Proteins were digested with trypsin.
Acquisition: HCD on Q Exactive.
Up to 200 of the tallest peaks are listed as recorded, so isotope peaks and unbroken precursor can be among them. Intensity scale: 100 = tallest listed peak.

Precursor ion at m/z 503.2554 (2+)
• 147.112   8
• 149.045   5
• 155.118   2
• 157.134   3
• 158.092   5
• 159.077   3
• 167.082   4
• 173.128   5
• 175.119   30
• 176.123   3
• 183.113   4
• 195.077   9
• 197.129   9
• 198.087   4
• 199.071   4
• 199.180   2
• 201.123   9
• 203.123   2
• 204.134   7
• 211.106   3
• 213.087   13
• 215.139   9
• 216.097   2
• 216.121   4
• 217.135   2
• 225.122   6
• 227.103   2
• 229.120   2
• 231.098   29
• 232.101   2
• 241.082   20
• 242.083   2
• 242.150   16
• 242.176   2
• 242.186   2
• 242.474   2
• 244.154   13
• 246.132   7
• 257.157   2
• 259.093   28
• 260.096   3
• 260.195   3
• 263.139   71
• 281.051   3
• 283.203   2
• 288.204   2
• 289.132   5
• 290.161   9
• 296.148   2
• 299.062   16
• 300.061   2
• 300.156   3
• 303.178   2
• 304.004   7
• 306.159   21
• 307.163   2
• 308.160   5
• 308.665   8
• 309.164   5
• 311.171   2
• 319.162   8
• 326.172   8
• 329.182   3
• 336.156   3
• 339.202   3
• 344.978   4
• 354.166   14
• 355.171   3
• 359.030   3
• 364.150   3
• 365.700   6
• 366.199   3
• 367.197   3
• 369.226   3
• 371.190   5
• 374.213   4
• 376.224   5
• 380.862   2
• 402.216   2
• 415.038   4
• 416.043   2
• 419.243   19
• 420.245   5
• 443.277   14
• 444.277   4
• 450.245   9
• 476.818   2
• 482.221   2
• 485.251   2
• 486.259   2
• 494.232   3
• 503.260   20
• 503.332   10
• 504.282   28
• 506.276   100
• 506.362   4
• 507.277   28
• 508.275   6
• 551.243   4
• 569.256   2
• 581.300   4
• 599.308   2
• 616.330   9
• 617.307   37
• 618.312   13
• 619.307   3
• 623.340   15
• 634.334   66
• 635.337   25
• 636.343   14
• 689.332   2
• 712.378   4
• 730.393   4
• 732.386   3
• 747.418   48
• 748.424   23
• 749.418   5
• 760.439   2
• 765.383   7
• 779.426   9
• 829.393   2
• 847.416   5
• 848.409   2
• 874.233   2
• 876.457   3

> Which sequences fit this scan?
EELQSLMR
Match confidence: almost certain, 99%

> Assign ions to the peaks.
mz,ion
506.276,y4
634.334,y5
747.418,y6
617.307,y5-NH3
175.119,y1
231.098,a2
507.277,y4 M+1
259.093,b2
635.337,y5 M+1
748.424,y6 M+1
306.159,y2
241.082,b2-H2O
419.243,y3
242.150,LQ internal
636.343,y5 M+2
354.166,b3-H2O
618.312,y5-NH3 M+1
201.123,SL internal
308.665,y5-H2O++
365.700,y6-NH3++
371.190,ELQ internal
289.132,y2-NH3
420.245,y3 M+1
309.164,y5-H2O++ M+1
158.092,y1-NH3
173.128,SL-CO internal
374.213,y6++
183.113,SL-H2O internal
730.393,y6-NH3
198.087,QS-H2O internal
176.123,y1 M+1
329.182,LQS internal
260.096,b2 M+1
876.457,y7
366.199,y6-NH3++ M+1
355.171,b3-H2O M+1
216.097,QS internal
307.163,y2 M+1
242.083,b2-H2O M+1
232.101,a2 M+1
482.221,b4-H2O
402.216,y3-NH3
569.256,b5-H2O
311.171,LQS-H2O internal

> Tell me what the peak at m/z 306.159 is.
m/z 306.159 represents y2, namely the last 2 residues (MR), charge 1+.

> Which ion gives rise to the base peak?
m/z 506.276 is due to y4, that is, the last 4 residues (SLMR), charge 1+.

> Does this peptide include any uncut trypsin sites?
Missed cleavages: none.

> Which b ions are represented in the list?
b2.